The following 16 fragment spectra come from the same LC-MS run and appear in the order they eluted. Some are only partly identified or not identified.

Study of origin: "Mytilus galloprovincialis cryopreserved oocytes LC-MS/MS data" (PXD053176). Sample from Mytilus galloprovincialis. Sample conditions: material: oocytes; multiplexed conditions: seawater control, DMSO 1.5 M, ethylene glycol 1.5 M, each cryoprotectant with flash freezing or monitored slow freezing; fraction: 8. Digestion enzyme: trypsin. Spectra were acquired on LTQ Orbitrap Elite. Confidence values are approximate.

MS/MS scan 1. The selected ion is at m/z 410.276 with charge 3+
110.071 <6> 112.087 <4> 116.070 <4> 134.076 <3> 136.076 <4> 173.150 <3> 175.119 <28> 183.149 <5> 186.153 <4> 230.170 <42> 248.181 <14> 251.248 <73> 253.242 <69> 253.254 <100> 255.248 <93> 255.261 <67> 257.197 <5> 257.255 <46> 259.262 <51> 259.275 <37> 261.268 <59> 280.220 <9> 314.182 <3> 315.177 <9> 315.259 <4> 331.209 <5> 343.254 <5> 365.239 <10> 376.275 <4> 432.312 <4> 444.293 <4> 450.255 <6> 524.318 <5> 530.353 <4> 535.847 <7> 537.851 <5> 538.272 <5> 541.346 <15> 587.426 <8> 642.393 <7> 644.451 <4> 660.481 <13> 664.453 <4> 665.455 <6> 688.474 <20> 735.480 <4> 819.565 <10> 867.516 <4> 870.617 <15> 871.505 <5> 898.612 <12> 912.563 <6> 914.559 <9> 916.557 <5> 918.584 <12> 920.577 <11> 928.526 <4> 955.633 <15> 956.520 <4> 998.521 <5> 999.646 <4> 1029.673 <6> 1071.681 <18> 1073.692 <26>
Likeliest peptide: (+229.16)-K(+229.16)TPLGVR
Probability: 0.90
Annotation: 112.087 is imm(R-NH3) | 175.119 is y1 | 230.170 is tag ion | 314.182 is y3-NH3 | 331.209 is y3 | 444.293 is y4 | 524.318 is y5-NH3 | 541.346 is y5 | 587.426 is b1 | 642.393 is y6 | 660.481 is a2 | 688.474 is b2 | 870.617 is a4 | 898.612 is b4 | 955.633 is b5

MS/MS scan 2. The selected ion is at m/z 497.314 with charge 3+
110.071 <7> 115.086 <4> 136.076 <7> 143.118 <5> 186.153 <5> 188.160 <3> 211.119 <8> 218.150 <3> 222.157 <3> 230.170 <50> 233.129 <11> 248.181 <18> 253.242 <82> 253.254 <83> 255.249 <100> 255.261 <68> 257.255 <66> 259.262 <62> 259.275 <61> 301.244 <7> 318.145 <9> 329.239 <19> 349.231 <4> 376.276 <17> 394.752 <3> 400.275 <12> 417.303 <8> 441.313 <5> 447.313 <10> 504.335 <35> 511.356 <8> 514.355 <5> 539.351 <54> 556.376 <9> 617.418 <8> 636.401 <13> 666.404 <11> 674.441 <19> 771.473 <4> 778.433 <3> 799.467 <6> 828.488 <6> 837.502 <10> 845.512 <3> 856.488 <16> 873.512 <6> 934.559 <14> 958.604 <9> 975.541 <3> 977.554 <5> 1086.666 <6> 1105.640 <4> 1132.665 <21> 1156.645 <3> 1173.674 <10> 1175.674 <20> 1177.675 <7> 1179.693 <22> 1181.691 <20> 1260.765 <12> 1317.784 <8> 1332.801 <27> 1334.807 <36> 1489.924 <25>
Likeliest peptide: (+229.16)-VARPYGLGAK(+229.16)
Probability: 0.99
Annotation: 136.076 is imm(Y) | 230.170 is tag ion | 301.244 is a1 | 318.145 is internal PYG | 329.239 is b1 | 376.276 is y1 | 400.275 is b2 | 447.313 is y2 | 504.335 is y3 | 539.351 is b3-NH3 | 556.376 is b3 | 617.418 is y4 | 636.401 is b4-NH3 | 674.441 is y5 | 799.467 is b5-NH3 | 837.502 is y6 | 856.488 is b6-NH3 | 873.512 is b6 | 934.559 is y7 | 1489.924 is parent

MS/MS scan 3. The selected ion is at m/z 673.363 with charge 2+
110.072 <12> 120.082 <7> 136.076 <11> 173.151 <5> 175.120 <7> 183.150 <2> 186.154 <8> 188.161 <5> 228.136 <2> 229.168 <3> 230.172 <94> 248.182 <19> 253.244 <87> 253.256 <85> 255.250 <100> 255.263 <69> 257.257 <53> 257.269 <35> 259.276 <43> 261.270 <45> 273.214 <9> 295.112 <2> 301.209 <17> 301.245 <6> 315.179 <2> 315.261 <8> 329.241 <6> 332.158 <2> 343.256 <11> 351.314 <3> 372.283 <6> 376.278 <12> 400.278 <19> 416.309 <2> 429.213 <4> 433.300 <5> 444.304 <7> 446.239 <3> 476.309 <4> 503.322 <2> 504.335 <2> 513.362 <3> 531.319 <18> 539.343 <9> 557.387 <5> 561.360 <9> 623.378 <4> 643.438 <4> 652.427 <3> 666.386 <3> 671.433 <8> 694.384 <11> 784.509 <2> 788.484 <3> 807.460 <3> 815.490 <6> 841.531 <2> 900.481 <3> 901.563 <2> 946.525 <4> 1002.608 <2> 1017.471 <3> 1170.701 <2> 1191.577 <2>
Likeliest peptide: (+229.16)-VFFYNPSSR
Probability: 0.90
Annotation: 120.082 is imm(F) | 136.076 is imm(Y) | 175.120 is y1 | 230.172 is tag ion | 301.245 is a1 | 329.241 is b1 | 332.158 is y3-NH3 | 429.213 is y4-NH3 | 446.239 is y4 | 476.309 is b2 | 623.378 is b3 | 900.481 is b5
Probably mixed in: (+229.16)-LTLNLGAGK(+229.16), charge 2, m/z 672.94; its peaks: 376.278 is y1 | 433.300 is y2 | 444.304 is b2 | 504.335 is y3 | 557.387 is b3 | 561.360 is y4 | 671.433 is b4 | 788.484 is y6

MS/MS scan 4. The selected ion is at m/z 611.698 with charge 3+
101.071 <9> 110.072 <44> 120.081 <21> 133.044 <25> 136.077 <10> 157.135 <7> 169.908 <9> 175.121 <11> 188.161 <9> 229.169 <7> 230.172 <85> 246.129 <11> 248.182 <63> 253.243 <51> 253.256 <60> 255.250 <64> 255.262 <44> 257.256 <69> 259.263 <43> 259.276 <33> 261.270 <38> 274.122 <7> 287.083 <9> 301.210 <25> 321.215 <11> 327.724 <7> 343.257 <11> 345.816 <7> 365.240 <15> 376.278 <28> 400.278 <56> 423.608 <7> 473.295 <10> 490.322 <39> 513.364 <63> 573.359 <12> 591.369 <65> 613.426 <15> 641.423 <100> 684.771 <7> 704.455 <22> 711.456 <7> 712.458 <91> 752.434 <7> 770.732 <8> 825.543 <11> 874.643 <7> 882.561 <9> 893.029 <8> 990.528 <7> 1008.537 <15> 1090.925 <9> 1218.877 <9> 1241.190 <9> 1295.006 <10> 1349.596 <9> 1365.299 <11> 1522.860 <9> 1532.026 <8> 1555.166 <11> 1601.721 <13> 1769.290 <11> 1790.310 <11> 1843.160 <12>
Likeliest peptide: (+229.16)-AVIQALGSC(+57.02)LTNK(+229.16)
Probability: 0.99
Annotation: 101.071 is imm(Q) | 133.044 is imm(C(cam)) | 230.172 is tag ion | 301.210 is b1 | 376.278 is y1 | 400.278 is b2 | 473.295 is y2-NH3 | 490.322 is y2 | 513.364 is b3 | 573.359 is y3-H2O | 591.369 is y3 | 613.426 is a4 | 641.423 is b4 | 704.455 is y4 | 712.458 is b5 | 825.543 is b6 | 882.561 is b7 | 990.528 is y7-H2O | 1008.537 is y7

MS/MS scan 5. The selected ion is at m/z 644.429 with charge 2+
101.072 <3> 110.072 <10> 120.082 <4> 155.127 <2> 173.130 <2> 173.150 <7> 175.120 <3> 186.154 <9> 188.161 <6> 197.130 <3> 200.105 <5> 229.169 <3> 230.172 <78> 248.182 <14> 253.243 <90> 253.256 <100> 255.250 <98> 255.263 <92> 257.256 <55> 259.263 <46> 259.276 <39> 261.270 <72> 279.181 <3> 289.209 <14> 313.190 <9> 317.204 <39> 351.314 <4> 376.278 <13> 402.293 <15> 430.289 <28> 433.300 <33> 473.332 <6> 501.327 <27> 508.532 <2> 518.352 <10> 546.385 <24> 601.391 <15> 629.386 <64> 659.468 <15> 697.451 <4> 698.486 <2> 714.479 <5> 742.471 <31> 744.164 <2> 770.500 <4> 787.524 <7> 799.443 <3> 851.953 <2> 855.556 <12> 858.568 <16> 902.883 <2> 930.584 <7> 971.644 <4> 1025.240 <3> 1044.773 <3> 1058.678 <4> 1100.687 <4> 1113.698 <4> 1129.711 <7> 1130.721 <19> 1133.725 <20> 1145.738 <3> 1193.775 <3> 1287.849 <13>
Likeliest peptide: (+229.16)-SLAQLLGK(+229.16)
Probability: 0.99
Annotation: 101.072 is imm(Q) | 230.172 is tag ion | 289.209 is a1 | 313.190 is internal LAQ | 317.204 is b1 | 376.278 is y1 | 402.293 is a2 | 430.289 is b2 | 433.300 is y2 | 473.332 is a3 | 501.327 is b3 | 546.385 is y3 | 601.391 is a4 | 629.386 is b4 | 659.468 is y4 | 714.479 is a5 | 742.471 is b5 | 770.500 is y5-NH3 | 787.524 is y5 | 855.556 is b6 | 858.568 is y6 | 971.644 is y7 | 1287.849 is parent

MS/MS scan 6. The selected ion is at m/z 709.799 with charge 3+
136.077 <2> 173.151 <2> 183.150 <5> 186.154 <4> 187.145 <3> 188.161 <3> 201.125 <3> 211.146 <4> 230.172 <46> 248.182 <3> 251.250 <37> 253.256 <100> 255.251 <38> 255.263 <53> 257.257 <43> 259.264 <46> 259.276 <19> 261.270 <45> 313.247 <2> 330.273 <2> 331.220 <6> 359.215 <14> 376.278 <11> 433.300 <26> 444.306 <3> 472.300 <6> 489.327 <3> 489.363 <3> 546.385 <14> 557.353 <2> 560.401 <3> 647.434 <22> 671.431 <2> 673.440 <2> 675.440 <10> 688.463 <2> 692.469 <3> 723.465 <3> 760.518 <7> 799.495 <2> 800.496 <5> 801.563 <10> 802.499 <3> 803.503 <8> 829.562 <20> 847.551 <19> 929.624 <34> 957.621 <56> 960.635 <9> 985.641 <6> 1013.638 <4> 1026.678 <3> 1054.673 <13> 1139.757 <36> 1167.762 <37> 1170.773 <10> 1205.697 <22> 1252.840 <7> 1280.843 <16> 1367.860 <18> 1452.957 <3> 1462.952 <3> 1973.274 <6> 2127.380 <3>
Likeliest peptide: (+229.16)-ELK(+229.16)QPLLSLTLGK(+229.16)
Probability: 0.99
Annotation: 230.172 is tag ion | 331.220 is a1 | 359.215 is b1 | 376.278 is y1 | 433.300 is y2 | 444.306 is a2 | 472.300 is b2 | 546.385 is y3 | 647.434 is y4 | 675.440 is b8-H2O++ | 760.518 is y5 | 801.563 is a3 | 829.562 is b3 | 847.551 is y6 | 929.624 is a4 | 957.621 is b4 | 960.635 is y7 | 1026.678 is a5 | 1054.673 is b5 | 1139.757 is a6 | 1167.762 is b6 | 1170.773 is y9 | 1252.840 is a7 | 1280.843 is b7 | 1462.952 is b9-H2O | 2127.380 is parent

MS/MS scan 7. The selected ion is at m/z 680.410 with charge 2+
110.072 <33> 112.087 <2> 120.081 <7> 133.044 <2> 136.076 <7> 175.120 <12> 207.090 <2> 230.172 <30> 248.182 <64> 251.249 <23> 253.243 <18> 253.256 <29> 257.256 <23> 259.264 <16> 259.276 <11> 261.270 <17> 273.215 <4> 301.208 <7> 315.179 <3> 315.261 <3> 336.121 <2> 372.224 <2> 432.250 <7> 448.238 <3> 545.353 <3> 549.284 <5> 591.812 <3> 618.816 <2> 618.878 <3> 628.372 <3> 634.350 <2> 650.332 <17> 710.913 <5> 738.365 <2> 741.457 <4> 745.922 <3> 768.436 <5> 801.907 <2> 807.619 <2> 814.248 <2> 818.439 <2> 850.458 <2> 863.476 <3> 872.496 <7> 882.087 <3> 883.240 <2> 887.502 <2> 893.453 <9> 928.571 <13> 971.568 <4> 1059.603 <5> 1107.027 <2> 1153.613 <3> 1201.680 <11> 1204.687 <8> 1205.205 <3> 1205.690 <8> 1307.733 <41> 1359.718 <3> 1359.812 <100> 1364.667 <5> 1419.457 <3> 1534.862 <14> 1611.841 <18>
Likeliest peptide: (+229.16)-AMPVLMVITR
Probability: 0.90
Annotation: 112.087 is imm(R-NH3) | 175.120 is y1 | 230.172 is tag ion | 273.215 is a1 | 301.208 is b1 | 372.224 is y3-NH3 | 432.250 is b2 | 628.372 is b4 | 741.457 is b5 | 872.496 is b6 | 928.571 is y8 | 971.568 is b7 | 1059.603 is y9 | 1359.812 is parent

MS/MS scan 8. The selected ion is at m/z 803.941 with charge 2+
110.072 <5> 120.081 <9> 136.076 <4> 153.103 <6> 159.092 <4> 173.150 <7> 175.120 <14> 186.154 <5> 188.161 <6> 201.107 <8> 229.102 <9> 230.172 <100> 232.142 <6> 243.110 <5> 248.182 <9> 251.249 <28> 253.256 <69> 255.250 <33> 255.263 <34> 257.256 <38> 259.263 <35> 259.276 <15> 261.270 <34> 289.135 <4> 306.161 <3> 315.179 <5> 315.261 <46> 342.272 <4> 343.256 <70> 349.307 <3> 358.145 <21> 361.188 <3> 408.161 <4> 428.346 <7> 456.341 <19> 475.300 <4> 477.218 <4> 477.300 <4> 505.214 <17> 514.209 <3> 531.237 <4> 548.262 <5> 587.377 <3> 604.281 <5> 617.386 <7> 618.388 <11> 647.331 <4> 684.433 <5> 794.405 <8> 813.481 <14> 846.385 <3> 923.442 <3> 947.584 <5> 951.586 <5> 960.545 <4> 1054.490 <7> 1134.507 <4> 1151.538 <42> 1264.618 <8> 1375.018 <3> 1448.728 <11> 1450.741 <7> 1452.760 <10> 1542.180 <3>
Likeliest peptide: (+229.16)-LIPMEFVNQMR
Probability: 0.99
Annotation: 120.081 is imm(F) | 175.120 is y1 | 230.172 is tag ion | 289.135 is y2-NH3 | 306.161 is y2 | 315.261 is a1 | 343.256 is b1 | 358.145 is internal PME | 361.188 is internal FVN | 408.161 is internal MEF | 428.346 is a2 | 456.341 is b2 | 505.214 is internal PMEF | 531.237 is y4-NH3 | 548.262 is y4 | 604.281 is internal PMEFV | 647.331 is y5 | 684.433 is b4 | 794.405 is y6 | 813.481 is b5 | 923.442 is y7 | 960.545 is b6 | 1054.490 is y8 | 1134.507 is y9-NH3 | 1151.538 is y9 | 1264.618 is y10

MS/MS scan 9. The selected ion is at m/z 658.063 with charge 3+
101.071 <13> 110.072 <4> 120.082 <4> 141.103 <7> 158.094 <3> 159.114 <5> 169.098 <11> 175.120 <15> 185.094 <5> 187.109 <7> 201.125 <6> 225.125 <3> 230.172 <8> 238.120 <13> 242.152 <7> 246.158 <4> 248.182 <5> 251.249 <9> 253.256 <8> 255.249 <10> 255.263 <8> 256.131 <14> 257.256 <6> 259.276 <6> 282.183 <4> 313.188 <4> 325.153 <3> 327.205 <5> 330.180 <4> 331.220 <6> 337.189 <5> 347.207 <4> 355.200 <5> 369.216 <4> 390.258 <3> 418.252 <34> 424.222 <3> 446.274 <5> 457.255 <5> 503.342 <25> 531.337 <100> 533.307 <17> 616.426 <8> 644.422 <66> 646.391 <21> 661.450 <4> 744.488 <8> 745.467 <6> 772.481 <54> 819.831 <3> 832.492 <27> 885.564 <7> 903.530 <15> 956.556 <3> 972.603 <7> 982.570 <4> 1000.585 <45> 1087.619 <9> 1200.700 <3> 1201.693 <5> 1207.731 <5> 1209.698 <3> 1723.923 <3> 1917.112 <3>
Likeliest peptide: (+229.16)-TSIIQLSPASVLSVTAR
Probability: 0.99
Annotation: 101.071 is imm(Q) | 141.103 is internal PA-CO | 158.094 is y1-NH3 | 159.114 is internal SV-CO | 169.098 is internal PA | 175.120 is y1 | 185.094 is internal SP | 187.109 is internal SV | 201.125 is internal SI | 230.172 is tag ion | 238.120 is internal SPA-H2O | 242.152 is internal IQ | 246.158 is y2 | 256.131 is internal SPA | 330.180 is y3-NH3 | 331.220 is b1 | 347.207 is y3 | 355.200 is internal PASV | 369.216 is internal LSPA | 390.258 is a2 | 418.252 is b2 | 446.274 is y4 | 503.342 is a3 | 531.337 is b3 | 533.307 is y5 | 616.426 is a4 | 644.422 is b4 | 646.391 is y6 | 744.488 is a5 | 745.467 is y7 | 772.481 is b5 | 832.492 is y8 | 885.564 is b6 | 903.530 is y9 | 972.603 is b7 | 982.570 is y10-H2O | 1000.585 is y10 | 1087.619 is y11 | 1200.700 is y12

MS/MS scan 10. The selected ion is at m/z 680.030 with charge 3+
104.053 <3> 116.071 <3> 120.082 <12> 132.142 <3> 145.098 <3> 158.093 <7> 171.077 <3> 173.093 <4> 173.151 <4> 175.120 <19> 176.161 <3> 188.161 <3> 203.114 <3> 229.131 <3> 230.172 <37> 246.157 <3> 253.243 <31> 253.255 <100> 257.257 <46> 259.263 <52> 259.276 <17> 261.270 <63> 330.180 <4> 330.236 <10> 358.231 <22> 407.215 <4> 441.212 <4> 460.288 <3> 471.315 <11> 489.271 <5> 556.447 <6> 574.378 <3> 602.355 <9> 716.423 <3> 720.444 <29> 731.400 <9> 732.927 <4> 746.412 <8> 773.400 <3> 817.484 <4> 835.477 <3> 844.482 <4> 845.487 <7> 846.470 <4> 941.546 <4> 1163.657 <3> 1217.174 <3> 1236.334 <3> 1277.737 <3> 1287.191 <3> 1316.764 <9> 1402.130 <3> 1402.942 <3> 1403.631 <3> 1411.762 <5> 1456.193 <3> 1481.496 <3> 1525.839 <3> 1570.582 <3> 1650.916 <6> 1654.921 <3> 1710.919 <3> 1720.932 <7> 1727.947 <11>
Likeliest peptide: (+229.16)-AGMLSGVFTTAIMAPGER
Probability: 0.90
Annotation: 104.053 is imm(M) | 120.082 is imm(F) | 158.093 is y1-NH3 | 175.120 is y1 | 230.172 is tag ion | 330.236 is a2 | 358.231 is b2 | 441.212 is y4-NH3 | 489.271 is b3 | 602.355 is b4 | 746.412 is b6 | 773.400 is y7 | 817.484 is a7 | 845.487 is b7

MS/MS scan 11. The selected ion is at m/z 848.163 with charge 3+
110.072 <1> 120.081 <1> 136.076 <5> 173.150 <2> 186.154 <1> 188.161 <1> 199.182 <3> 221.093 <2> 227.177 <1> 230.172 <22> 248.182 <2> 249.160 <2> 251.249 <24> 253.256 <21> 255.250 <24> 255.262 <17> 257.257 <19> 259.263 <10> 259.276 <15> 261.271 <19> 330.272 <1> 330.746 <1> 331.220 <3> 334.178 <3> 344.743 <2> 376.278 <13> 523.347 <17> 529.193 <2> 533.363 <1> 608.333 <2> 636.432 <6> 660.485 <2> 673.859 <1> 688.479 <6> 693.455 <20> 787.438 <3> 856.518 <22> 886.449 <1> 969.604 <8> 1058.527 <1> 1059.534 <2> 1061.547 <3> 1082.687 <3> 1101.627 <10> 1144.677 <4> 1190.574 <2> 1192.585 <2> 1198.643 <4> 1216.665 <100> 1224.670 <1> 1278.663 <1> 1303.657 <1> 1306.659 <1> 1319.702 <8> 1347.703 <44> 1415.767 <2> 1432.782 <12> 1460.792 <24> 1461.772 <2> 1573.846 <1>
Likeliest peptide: (+229.16)-TK(+229.16)PSNDDMLIIYGLFK(+229.16)
Probability: 0.99
Annotation: 120.081 is imm(F) | 136.076 is imm(Y) | 199.182 is internal LI-CO | 221.093 is internal YG | 227.177 is internal LI | 230.172 is tag ion | 331.220 is b1 | 334.178 is internal IYG | 344.743 is b2++ | 376.278 is y1 | 523.347 is y2 | 529.193 is internal PSNDD | 636.432 is y3 | 660.485 is a2 | 688.479 is b2 | 693.455 is y4 | 787.438 is b10++ | 856.518 is y5 | 969.604 is y6 | 1082.687 is y7 | 1101.627 is b6 | 1198.643 is b7-H2O | 1216.665 is b7 | 1319.702 is a8 | 1347.703 is b8 | 1460.792 is b9

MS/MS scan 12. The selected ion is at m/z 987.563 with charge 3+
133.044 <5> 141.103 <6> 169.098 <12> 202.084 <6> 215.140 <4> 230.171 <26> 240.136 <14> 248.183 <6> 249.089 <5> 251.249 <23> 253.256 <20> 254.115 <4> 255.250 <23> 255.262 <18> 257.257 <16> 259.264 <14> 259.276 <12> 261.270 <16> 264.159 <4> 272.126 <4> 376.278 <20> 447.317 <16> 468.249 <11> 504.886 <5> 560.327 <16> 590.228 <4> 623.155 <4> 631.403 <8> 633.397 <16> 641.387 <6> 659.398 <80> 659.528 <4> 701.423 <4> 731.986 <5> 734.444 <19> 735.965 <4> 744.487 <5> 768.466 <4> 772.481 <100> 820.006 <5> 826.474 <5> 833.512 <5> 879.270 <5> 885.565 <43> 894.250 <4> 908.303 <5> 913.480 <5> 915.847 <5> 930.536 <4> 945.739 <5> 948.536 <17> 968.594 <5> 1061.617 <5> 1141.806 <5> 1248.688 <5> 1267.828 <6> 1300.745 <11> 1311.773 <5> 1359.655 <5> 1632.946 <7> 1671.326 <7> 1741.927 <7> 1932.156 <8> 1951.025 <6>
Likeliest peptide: (+229.16)-VGSSVIITC(+57.02)TIVSNPAAIDVTWAK(+229.16)
Probability: 0.99
Annotation: 133.044 is imm(C(cam)) | 141.103 is internal PA-CO | 169.098 is internal PA | 202.084 is internal SN | 215.140 is internal IT | 230.171 is tag ion | 240.136 is internal PAA | 376.278 is y1 | 447.317 is y2 | 468.249 is internal PAAID | 560.327 is b4 | 631.403 is a5 | 633.397 is y3 | 641.387 is b5-H2O | 659.398 is b5 | 734.444 is y4 | 744.487 is a6 | 772.481 is b6 | 833.512 is y5 | 885.565 is b7 | 930.536 is y6-H2O | 948.536 is y6 | 968.594 is b8-H2O | 1061.617 is y7 | 1300.745 is y10

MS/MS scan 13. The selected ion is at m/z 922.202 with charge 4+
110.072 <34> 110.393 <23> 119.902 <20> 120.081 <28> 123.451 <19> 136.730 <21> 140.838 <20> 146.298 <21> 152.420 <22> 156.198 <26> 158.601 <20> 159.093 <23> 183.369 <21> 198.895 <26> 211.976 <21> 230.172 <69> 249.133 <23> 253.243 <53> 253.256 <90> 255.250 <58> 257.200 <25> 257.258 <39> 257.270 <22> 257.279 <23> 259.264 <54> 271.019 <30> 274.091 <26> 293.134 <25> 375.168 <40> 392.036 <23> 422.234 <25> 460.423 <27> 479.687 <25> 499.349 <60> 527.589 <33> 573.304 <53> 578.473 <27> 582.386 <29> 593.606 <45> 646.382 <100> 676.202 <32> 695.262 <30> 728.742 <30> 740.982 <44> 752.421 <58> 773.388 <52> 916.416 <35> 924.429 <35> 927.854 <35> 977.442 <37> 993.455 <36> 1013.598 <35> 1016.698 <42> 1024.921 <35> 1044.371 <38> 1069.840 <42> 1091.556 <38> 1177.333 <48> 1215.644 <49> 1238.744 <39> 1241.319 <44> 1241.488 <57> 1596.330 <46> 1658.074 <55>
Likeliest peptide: (+229.16)-AVVM(+15.99)WSC(+57.02)PYNFWWHSNYLGVGLAEPATER
Probability: 0.60
Annotation: 110.072 is imm(H) | 120.081 is imm(F) | 159.093 is imm(W) | 230.172 is tag ion | 499.349 is b3 | 573.304 is y5 | 646.382 is b4 | 773.388 is y7

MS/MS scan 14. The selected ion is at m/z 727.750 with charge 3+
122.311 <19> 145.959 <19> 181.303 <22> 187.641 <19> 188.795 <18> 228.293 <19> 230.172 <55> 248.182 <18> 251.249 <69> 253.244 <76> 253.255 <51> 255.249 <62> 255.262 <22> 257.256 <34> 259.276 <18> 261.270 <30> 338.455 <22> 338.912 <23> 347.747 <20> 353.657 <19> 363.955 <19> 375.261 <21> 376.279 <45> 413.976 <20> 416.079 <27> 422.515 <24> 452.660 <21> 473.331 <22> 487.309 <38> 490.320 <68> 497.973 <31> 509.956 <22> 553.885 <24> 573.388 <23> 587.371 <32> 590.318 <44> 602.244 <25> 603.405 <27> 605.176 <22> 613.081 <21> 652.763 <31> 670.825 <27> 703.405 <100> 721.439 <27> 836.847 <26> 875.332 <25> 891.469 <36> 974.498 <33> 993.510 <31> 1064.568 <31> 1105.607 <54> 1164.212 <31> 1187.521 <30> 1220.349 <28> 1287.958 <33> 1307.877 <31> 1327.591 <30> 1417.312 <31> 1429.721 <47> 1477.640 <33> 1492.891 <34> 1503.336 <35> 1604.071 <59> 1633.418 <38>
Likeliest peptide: (+229.16)-C(+57.02)SILMGTILSC(+57.02)IINK(+229.16)
Probability: 0.99
Annotation: 230.172 is tag ion | 376.279 is y1 | 490.320 is y2 | 590.318 is b3 | 603.405 is y3 | 703.405 is b4 | 891.469 is b6 | 974.498 is b7-H2O | 1105.607 is b8

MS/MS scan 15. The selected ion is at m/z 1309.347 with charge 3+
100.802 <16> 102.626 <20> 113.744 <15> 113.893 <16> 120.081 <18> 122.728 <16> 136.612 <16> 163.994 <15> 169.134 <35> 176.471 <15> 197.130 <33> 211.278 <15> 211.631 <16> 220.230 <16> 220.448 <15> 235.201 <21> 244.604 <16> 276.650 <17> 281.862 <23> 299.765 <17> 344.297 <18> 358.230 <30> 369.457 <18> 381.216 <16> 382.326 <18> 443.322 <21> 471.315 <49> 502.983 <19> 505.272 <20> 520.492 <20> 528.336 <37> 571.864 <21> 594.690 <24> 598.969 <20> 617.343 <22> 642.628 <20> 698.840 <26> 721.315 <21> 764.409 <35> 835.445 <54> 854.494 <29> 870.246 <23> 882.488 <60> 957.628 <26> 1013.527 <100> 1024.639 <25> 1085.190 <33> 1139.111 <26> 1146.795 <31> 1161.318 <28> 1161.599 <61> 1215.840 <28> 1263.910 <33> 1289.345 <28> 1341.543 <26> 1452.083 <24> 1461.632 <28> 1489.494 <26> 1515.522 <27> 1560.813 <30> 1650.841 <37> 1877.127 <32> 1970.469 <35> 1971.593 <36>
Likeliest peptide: (+229.16)-QLGPQEMFPVVLGDMDASGNLNANIIHAFSQNIR
Probability: 0.60
Annotation: 120.081 is imm(F) | 358.230 is b1 | 443.322 is a2 | 471.315 is b2 | 528.336 is b3 | 617.343 is y5 | 764.409 is y6 | 835.445 is y7 | 854.494 is a6 | 882.488 is b6 | 1013.527 is b7

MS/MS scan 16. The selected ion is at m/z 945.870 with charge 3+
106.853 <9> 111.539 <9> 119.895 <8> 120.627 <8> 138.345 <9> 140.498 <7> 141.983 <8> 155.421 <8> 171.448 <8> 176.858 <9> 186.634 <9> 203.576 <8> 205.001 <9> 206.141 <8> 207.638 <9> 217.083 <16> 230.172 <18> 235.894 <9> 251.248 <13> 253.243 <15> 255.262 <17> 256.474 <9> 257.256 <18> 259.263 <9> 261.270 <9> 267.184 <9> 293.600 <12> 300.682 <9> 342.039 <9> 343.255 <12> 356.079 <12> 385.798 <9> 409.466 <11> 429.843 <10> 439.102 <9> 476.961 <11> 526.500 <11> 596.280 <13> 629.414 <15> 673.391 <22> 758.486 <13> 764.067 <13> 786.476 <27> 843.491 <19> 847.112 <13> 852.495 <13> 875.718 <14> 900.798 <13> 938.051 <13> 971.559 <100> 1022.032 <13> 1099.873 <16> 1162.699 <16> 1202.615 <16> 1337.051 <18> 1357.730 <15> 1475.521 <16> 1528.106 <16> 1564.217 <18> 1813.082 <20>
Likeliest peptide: (+229.16)-LLC(+57.02)GLGAGVSEAIFAVTPMETLK(+229.16)
Probability: 0.90
Annotation: 230.172 is tag ion | 343.255 is b1 | 673.391 is b4 | 786.476 is b5 | 843.491 is b6 | 971.559 is b8 | 1357.730 is b12